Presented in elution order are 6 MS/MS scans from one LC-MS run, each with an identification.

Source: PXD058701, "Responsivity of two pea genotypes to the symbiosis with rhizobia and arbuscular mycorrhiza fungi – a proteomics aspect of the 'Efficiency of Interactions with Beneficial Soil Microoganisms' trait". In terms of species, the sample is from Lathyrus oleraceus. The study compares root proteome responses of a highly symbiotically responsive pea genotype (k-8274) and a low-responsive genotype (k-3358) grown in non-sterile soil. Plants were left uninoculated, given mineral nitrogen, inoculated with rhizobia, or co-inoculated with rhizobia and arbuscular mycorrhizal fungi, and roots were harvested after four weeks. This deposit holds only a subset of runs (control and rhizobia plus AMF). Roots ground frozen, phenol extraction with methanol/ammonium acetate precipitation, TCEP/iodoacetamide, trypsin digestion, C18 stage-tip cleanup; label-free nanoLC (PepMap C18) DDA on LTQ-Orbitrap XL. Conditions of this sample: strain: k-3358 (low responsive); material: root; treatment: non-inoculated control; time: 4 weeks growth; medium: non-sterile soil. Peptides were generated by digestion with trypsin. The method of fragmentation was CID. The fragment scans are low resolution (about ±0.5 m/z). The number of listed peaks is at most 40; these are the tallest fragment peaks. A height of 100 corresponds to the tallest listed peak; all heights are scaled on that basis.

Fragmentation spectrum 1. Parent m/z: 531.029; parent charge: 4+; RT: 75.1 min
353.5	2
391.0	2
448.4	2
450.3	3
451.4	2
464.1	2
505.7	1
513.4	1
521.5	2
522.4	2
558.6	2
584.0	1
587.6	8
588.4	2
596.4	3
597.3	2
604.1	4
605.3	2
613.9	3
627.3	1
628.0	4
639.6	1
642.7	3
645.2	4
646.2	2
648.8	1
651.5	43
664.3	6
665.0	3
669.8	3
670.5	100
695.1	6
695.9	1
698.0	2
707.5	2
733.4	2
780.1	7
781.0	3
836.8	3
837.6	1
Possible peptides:
1) LGAAHLGLSQYDDAIASYKK [0.99]
Fragment annotation:
b_5: 450.3
y_10²⁺: 587.6
y_5: 596.4
b_12²⁺: 613.9
y_11²⁺: 651.5
y_19³⁺: 670.5
y_12²⁺: 695.1
y_14²⁺: 780.1
y_15²⁺: 836.8

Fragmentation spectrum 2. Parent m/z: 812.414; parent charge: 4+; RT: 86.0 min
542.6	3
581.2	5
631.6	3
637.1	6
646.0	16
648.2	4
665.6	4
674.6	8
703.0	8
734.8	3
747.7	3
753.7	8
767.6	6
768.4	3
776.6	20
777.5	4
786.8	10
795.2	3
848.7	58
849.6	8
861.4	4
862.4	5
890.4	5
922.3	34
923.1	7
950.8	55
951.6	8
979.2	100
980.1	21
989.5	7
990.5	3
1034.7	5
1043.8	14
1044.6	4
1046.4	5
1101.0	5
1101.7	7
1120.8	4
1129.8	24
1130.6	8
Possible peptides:
1) KYGQDAINVGDEGGFAPNIQENKEGLELLK [0.90]
Fragment annotation:
b_12²⁺: 646.0
b_13²⁺: 674.6
b_14²⁺: 703.0
b_15²⁺ or b_7: 776.6
y_22³⁺: 786.8
y_15²⁺: 848.7
b_8: 890.4
y_16²⁺: 922.3
y_17²⁺: 950.8
y_18²⁺: 979.2
b_9: 989.5
b_9 isotope: 990.5
y_19²⁺ or y_9: 1043.8
b_10: 1046.4
y_20²⁺: 1101.0
y_21²⁺: 1129.8

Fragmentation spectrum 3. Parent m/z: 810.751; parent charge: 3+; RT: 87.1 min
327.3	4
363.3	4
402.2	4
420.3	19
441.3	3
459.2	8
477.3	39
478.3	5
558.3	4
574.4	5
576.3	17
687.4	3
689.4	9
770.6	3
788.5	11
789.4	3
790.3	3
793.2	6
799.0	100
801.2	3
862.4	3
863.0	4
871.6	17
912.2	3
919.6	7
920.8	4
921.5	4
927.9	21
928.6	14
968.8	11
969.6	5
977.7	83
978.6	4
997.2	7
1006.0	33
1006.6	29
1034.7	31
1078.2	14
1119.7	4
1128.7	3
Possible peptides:
1) AMDDAGLQKNQIDEIVLVGGSTR [0.90]
Fragment annotation:
y_3: 363.3
y_4-H2O: 402.2
y_4: 420.3
y_5-H2O: 459.2
y_5: 477.3
y_5 isotope: 478.3
y_6-H2O: 558.3
y_6: 576.3
y_7: 689.4
y_8: 788.5
y_8 isotope: 789.4
b_16-H2O²⁺: 862.4
b_16²⁺: 871.6
b_17²⁺: 927.9
b_18-H2O²⁺: 968.8
b_18²⁺: 977.7
b_19²⁺: 1006.0
b_20²⁺: 1034.7
b_21²⁺: 1078.2
b_22-H2O²⁺: 1119.7

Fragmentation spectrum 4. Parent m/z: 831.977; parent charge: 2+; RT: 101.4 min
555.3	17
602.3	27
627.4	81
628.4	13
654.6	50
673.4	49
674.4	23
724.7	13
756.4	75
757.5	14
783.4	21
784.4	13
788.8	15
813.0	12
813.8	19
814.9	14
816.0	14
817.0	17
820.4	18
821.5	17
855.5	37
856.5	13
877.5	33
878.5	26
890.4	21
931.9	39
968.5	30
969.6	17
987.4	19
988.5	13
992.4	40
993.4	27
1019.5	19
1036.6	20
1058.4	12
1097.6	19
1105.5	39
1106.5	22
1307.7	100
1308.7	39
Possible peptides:
1) INGAPIELVEPEILR [0.90]
Fragment annotation:
y_5: 627.4
y_5 isotope: 628.4
y_11²⁺: 654.6
y_6: 756.4
y_6 isotope: 757.5
y_7: 855.5
y_7 isotope: 856.5
y_8: 968.5
y_8 isotope: 969.6
b_10-NH3: 1019.5
b_10: 1036.6
y_9: 1097.6
y_11: 1307.7
y_11 isotope: 1308.7

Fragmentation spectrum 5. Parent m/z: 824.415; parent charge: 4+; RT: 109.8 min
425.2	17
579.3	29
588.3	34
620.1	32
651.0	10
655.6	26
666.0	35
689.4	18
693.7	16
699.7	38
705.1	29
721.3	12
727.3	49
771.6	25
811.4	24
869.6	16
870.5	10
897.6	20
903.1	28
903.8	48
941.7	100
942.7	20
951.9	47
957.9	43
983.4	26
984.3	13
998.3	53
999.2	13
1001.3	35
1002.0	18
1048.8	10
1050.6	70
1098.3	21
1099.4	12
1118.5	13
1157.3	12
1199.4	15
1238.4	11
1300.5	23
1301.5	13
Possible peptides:
1) VALKRDDVELVAVNDPFITTDYMTYMFK [0.99]
Fragment annotation:
y_3: 425.2
b_16³⁺: 579.3
y_4: 588.3
b_11²⁺: 620.1
y_10²⁺: 651.0
b_12²⁺: 655.6
b_18³⁺: 666.0
y_5: 689.4
b_19³⁺: 699.7
b_13²⁺: 705.1
b_21³⁺: 771.6
b_23³⁺ or a_8: 869.6
b_8: 897.6
b_17²⁺: 941.7
b_25³⁺: 957.9
y_7: 983.4
y_7 isotope: 984.3
b_18²⁺: 998.3
b_26³⁺: 1001.3
b_19²⁺: 1048.8
b_27³⁺: 1050.6
y_8: 1098.3
y_9: 1199.4
b_22²⁺: 1238.4
y_10: 1300.5
y_10 isotope: 1301.5

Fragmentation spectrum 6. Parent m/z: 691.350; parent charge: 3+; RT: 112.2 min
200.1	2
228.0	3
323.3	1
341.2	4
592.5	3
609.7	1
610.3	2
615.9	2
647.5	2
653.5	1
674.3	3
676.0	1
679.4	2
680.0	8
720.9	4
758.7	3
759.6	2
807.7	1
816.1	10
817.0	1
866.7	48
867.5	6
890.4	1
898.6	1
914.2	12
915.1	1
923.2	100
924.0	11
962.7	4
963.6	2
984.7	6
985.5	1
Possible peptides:
1) NLLTNFWGMDFTTDKLR [0.90]
Fragment annotation:
b_2: 228.0
b_3: 341.2
y_10²⁺: 592.5
b_12²⁺: 720.9
y_12²⁺: 758.7
y_13²⁺: 816.1
y_14²⁺: 866.7
y_15-H2O²⁺: 914.2
y_15²⁺: 923.2